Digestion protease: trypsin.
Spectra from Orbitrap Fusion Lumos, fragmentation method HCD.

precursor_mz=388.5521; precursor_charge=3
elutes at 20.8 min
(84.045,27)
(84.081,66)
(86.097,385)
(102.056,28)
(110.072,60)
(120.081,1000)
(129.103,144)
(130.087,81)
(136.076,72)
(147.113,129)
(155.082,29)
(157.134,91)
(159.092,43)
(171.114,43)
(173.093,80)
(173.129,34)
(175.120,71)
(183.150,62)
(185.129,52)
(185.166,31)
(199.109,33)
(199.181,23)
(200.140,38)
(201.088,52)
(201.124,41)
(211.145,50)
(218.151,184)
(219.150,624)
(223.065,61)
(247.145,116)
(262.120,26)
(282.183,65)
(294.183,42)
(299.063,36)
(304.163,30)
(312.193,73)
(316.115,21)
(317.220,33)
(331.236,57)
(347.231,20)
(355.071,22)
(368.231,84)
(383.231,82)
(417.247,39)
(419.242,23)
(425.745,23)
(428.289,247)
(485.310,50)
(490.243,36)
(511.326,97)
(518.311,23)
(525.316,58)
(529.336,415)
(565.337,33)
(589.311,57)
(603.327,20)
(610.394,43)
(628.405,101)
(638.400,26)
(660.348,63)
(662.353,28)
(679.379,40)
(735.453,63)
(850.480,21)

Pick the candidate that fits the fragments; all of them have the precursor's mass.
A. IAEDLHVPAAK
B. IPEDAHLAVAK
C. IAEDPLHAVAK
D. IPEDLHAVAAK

Best fit: C
Series b and y, matched ions: 8 for A, 5 for B, 10 for C and 3 for D.

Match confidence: very high, 99%
Peaks accounted for: 147.113 y1; 218.151 y2; 317.220 y3; 525.316 y5; 638.400 y6; 735.453 y7; 368.231 y7^2; 850.480 y8; 425.745 y8^2; 185.129 b2; 129.103 y1-H2O; 130.087 y1-NH3; 200.140 y2-H2O; 201.124 y2-NH3; 157.134 a2; 316.115 AED internal; 419.242 PLHA internal; 518.311 PLHAV internal; 84.045 immonium E-H2O; 84.081 immonium K-NH3; 86.097 immonium L/I; 102.056 immonium E; 110.072 immonium H